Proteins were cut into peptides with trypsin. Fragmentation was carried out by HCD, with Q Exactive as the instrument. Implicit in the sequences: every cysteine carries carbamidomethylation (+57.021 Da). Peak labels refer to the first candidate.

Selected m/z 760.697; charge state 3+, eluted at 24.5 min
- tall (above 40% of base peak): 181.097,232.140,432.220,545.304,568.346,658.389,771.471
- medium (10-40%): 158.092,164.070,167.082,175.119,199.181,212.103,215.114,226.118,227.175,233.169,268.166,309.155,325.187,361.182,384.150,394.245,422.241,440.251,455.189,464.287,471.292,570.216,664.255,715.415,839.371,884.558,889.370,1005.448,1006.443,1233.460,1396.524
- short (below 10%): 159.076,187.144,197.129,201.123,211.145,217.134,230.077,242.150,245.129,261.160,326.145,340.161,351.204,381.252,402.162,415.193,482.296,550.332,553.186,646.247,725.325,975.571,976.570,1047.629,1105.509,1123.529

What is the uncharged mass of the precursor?
(m/z − 1.00728) × 3 = 2279.069 Da.

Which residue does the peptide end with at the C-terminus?
R, arginine.

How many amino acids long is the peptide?
Length: 21 residues.

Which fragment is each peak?
175.119: y1 +R; 232.140: y2 +G; 361.182: y3 +E; 181.097: y3^2+; 432.220: y4 +A; 545.304: y5 +L; 658.389: y6 +L; 771.471: y7 +I; 884.558: y8 +L; 1047.629: y9 +Y; 159.076: b2 +TG; 889.370: b9; 1233.460: b12 +NDD; 1396.524: b13 +Y; 158.092: y1-17; 215.114: y2-17; 415.193: y4-17; 199.181: int. LI-28; 212.103: int. GPG; 227.175: int. LI; 230.077: int. ND

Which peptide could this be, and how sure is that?
TGPGDFDAQNDDYLILLAEGR, 0.99

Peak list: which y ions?
y1, y2, y3, y4, y5, y6, y7, y8 and y9.

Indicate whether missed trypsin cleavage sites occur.
Zero.